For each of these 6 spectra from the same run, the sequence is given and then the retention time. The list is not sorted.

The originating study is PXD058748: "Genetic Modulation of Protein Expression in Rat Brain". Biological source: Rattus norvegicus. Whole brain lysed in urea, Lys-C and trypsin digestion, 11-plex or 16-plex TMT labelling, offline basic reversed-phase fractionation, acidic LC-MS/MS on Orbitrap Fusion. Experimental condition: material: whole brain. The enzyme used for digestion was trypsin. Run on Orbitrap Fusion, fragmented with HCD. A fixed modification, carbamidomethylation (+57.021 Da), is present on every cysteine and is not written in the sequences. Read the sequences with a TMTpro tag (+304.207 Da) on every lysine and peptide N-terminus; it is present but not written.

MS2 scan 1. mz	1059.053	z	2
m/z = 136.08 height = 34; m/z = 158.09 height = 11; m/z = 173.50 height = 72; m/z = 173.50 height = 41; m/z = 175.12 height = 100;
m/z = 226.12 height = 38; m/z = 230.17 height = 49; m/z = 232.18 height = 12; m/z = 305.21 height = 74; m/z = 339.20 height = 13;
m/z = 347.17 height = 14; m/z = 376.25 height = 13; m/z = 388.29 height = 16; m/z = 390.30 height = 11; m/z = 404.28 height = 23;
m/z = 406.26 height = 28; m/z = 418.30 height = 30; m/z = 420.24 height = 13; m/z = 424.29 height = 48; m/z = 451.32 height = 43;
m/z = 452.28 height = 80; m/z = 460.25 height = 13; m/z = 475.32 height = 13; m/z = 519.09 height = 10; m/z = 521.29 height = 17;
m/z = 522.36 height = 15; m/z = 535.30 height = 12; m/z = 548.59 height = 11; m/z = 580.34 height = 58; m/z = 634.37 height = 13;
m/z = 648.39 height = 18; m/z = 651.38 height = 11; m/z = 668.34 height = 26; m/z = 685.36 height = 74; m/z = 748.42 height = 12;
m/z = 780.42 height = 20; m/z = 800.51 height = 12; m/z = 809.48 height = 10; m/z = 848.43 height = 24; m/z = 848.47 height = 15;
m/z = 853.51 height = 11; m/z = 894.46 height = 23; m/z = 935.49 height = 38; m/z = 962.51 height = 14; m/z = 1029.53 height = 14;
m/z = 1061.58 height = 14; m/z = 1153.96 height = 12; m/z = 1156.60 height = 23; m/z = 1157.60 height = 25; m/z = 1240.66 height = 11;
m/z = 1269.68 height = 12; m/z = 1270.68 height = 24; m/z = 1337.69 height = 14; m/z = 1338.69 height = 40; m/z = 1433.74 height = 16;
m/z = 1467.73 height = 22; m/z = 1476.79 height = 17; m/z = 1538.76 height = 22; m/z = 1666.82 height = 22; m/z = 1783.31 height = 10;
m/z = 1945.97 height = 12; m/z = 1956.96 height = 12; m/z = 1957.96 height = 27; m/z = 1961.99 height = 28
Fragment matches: immonium Y at 136.08, y1-NH3 at 158.09, y1 at 175.12, intact tag at 305.21, int. PQI at 339.20, y3 at 347.17, a1 at 424.29, b1 at 452.28, y4 at 460.25, b2 at 580.34, b3 at 651.38, y6-NH3 at 668.34, y6 at 685.36, b4 at 780.42, y7 at 848.43, b6 at 894.46, b8 at 1156.60, b8 isotope at 1157.60, b9 at 1269.68, y12 at 1337.69
Match: FQAEGGYVLYPQIGDR
Posterior probability: 99%
RT: 80.8 min

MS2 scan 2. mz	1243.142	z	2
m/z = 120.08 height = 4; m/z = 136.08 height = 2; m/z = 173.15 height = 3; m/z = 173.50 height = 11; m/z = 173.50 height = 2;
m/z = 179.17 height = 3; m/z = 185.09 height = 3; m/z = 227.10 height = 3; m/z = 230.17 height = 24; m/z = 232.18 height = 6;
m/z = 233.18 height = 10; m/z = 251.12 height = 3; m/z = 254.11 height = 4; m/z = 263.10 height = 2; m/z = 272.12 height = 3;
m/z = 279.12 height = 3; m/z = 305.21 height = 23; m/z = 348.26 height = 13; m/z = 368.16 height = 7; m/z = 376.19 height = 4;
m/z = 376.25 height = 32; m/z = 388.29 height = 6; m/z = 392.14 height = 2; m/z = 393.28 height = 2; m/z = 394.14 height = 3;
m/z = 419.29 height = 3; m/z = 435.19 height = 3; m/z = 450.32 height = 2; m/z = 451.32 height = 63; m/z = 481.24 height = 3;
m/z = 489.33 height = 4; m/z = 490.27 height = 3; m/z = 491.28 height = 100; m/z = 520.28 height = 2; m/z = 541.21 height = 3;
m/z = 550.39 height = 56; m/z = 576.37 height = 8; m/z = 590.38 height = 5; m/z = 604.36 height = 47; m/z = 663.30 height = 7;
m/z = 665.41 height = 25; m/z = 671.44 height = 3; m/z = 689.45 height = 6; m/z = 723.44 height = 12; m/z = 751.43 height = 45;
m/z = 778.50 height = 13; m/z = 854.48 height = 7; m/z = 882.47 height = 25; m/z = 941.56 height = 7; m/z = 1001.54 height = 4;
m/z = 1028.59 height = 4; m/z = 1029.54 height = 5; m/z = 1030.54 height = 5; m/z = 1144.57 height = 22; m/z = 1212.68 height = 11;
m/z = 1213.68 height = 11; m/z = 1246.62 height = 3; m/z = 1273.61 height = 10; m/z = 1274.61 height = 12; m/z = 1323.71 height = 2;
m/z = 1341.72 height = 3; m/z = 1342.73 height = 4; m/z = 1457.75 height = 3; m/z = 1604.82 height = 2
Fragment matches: immonium F at 120.08, immonium Y at 136.08, int. PS at 185.09, int. EP at 227.10, int. FM-CO at 251.12, int. PSS-H2O at 254.11, int. FD at 263.10, int. PSS at 272.12, int. FM at 279.12, intact tag at 305.21, a1 at 348.26, int. DIF at 376.19, b1 at 376.25, int. FDE at 392.14, int. MFD at 394.14, int. PSSY at 435.19, y1 at 451.32, b2 at 491.28, int. FMFD at 541.21, y2 at 550.39, a3 at 576.37, b3 at 604.36, int. PSSYLD at 663.30, y3 at 665.41, a4 at 723.44, b4 at 751.43, y4 at 778.50, a5 at 854.48, b5 at 882.47, y5 at 941.56, a6 at 1001.54, y6 at 1028.59, b6 at 1029.54, b6 isotope at 1030.54, b7 at 1144.57, y8 at 1212.68, y8 isotope at 1213.68, b8 at 1273.61, b8 isotope at 1274.61, y9-H2O at 1323.71, y9 at 1341.72, y9 isotope at 1342.73
Match: ADIFMFDEPSSYLDVK
Posterior probability: 99%
RT: 95.6 min

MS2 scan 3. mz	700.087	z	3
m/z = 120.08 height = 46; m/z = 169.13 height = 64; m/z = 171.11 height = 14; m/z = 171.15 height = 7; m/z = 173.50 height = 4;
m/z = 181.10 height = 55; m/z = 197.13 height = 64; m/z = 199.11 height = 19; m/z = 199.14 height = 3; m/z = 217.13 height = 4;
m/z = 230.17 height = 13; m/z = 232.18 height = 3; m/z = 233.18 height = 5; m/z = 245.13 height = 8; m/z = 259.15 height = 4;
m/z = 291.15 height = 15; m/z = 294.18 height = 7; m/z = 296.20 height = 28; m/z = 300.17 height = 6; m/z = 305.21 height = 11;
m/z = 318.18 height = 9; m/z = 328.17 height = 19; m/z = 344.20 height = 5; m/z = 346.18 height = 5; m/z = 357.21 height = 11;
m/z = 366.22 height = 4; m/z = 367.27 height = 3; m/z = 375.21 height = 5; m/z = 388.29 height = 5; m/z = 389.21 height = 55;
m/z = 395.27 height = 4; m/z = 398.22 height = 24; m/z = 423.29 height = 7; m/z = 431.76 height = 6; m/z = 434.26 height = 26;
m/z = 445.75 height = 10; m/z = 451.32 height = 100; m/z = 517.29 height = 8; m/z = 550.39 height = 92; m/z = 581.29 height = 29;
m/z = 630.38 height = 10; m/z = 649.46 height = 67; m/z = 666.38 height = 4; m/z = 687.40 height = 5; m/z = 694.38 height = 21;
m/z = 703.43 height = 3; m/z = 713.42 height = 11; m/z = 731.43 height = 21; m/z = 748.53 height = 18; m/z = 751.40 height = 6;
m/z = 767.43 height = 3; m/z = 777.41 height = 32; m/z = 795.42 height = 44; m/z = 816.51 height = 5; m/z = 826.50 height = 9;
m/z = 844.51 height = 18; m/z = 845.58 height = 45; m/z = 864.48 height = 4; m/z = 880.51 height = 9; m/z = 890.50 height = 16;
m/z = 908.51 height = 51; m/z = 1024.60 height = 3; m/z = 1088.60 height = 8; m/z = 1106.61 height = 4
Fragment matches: immonium F at 120.08, int. PV-CO at 169.13, int. PT-CO at 171.11, int. VV-CO at 171.15, int. PT-H2O at 181.10, int. PV at 197.13, int. PT at 199.11, int. VV at 199.14, int. FP-CO at 217.13, int. FP at 245.13, int. PVV at 296.20, intact tag at 305.21, int. PTF-H2O at 328.17, int. FPV at 344.20, int. PTF at 346.18, int. PVVV at 395.27, y5 2+ at 423.29, b1 at 434.26, y1 at 451.32, b2-CH4SO at 517.29, y2 at 550.39, b2 at 581.29, b3-CH4SO at 630.38, y3 at 649.46, a3 at 666.38, b3 at 694.38, b4-CH4SO at 731.43, y4 at 748.53, a4 at 767.43, b4-H2O at 777.41, b4 at 795.42, b5-CH4SO at 844.51, y5 at 845.58, a5 at 880.51, b5-H2O at 890.50, b5 at 908.51, b7-H2O at 1088.60, b7 at 1106.61
Match: EM[Oxidation]LTLPTFPVVVK
Posterior probability: 99%
RT: 95.0 min

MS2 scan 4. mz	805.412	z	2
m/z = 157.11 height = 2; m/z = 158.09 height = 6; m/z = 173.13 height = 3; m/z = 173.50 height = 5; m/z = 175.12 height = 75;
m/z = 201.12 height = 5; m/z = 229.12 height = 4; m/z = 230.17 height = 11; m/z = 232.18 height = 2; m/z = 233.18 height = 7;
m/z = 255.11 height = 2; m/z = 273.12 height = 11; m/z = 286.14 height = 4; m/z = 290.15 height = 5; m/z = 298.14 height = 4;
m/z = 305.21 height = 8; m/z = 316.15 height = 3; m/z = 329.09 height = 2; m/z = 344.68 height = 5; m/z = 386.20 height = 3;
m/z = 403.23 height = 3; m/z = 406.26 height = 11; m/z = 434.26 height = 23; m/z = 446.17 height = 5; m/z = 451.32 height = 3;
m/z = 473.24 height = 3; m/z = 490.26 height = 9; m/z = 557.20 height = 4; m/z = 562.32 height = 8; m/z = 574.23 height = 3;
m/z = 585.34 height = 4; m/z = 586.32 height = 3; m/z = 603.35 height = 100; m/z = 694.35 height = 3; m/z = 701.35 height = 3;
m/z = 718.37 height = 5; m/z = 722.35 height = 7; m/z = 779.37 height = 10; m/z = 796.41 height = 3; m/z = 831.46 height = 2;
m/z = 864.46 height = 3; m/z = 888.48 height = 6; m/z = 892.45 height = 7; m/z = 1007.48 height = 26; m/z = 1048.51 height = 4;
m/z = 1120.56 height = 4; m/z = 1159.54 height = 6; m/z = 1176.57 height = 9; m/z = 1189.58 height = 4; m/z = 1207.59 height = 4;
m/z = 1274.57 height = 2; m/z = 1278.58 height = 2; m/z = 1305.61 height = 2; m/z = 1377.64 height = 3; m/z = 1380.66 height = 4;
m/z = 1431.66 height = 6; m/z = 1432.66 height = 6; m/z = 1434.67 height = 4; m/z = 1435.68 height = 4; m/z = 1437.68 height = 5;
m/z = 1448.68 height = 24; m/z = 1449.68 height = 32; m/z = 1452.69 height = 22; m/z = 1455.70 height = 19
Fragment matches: y1-H2O at 157.11, y1-NH3 at 158.09, int. LS-CO at 173.13, y1 at 175.12, int. LS at 201.12, int. LD at 229.12, y2-NH3 at 273.12, int. GLD at 286.14, y2 at 290.15, int. DLS-H2O at 298.14, intact tag at 305.21, int. DLS at 316.15, y3-NH3 at 386.20, y3 at 403.23, a1 at 406.26, b1 at 434.26, int. CGLD at 446.17, y4-NH3 at 473.24, y4 at 490.26, b2 at 562.32, y5-H2O at 585.34, y5-NH3 at 586.32, y5 at 603.35, a3 at 694.35, y6-NH3 at 701.35, y6 at 718.37, b3 at 722.35, b4 at 779.37, prec-H2O 2+ at 796.41, y7 at 831.46, a5 at 864.46, y8 at 888.48, b5 at 892.45, b6 at 1007.48, y9 at 1048.51, b7 at 1120.56, y10-NH3 at 1159.54, y10 at 1176.57, b8-H2O at 1189.58, b8 at 1207.59
Match: EQCGLDLSIDR
Posterior probability: 99%
RT: 49.0 min

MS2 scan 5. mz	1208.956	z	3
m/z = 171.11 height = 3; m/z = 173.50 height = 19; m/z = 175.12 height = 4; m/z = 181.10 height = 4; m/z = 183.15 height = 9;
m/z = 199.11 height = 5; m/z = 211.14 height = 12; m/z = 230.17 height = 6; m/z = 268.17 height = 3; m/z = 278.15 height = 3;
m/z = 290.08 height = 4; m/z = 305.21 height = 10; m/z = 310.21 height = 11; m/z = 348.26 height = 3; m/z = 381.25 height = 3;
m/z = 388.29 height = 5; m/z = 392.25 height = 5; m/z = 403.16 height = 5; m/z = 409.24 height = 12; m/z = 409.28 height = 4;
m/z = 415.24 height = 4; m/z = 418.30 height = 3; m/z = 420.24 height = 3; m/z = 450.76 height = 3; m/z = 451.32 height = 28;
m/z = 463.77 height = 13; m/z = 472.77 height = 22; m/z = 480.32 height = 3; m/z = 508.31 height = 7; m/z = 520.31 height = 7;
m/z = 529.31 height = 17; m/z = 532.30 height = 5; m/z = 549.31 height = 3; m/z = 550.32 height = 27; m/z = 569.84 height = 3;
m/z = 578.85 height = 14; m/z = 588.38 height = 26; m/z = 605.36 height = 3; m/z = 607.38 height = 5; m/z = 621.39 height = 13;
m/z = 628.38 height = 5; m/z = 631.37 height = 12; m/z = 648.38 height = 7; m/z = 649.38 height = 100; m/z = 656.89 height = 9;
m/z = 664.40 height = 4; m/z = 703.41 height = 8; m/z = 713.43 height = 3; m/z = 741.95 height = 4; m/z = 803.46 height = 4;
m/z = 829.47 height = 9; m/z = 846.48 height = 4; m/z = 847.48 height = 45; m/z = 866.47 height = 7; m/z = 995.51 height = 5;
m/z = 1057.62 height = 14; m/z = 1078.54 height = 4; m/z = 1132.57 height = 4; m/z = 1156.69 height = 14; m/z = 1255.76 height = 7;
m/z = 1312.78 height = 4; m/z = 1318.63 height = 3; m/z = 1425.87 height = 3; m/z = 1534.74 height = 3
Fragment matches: int. GL at 171.11, int. PT-H2O at 181.10, int. PL-CO at 183.15, int. PT at 199.11, int. PL at 211.14, int. CE at 290.08, intact tag at 305.21, int. PLV at 310.21, b1 at 392.25, int. CEL at 403.16, int. PTPL at 409.24, int. PLVV at 409.28, y1 at 451.32, int. PTPLV at 508.31, b3-H2O at 532.30, b3 at 550.32, y2 at 588.38, int. PTPLVV at 607.38, a4 at 621.39, b4-H2O at 631.37, b4 at 649.38, y3 at 703.41, b6-H2O at 829.47, b6 at 847.48, y4 at 866.47, y5 at 995.51, b8 at 1057.62, y27 3+ at 1078.54, b9 at 1156.69, b10 at 1255.76, b11 at 1312.78, b12 at 1425.87, y10-CH4SO at 1534.74
Match: SGTVPTPLVVGLGAACELAQQEM[Oxidation]EYDHK
Posterior probability: 99%
RT: 96.4 min

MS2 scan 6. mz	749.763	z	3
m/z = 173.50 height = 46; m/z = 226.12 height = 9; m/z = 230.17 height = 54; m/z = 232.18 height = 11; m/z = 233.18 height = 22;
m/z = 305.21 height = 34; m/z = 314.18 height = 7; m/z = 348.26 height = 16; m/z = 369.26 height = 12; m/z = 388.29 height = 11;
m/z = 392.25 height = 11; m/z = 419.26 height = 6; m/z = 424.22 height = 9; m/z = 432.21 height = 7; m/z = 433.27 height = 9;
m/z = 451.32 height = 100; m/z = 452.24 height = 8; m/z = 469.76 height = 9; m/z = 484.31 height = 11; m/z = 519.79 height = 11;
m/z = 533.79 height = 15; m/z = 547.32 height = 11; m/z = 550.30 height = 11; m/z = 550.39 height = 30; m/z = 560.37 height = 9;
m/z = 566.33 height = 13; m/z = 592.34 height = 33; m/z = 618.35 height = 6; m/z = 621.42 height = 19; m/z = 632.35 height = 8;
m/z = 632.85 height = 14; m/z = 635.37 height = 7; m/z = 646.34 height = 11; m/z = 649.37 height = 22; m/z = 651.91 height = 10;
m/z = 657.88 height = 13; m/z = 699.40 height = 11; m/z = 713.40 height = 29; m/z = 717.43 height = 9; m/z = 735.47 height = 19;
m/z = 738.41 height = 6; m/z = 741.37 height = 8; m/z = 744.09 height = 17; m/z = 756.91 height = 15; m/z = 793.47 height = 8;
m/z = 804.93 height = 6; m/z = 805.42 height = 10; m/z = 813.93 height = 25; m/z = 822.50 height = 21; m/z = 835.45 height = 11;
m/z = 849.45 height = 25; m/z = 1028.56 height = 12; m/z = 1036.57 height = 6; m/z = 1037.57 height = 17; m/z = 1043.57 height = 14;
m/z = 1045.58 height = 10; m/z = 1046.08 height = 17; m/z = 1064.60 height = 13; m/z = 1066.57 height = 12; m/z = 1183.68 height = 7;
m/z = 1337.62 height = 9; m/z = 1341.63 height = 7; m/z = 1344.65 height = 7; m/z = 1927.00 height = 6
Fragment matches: intact tag at 305.21, b1 2+ at 369.26, y1 at 451.32, b3 2+ at 484.31, y2 at 550.39, b5 2+ at 592.34, y3 at 621.42, b6 2+ at 649.37, b7 2+ at 713.40, y4 at 735.47, prec-NH3 3+ at 744.09, b8 2+ at 756.91, b9-H2O 2+ at 804.93, b9-NH3 2+ at 805.42, b9 2+ at 813.93, y5 at 822.50, b10 2+ at 849.45, y7 at 1064.60, b5 at 1183.68
Match: KTETDNQSNAVK
Posterior probability: 99%
RT: 21.6 min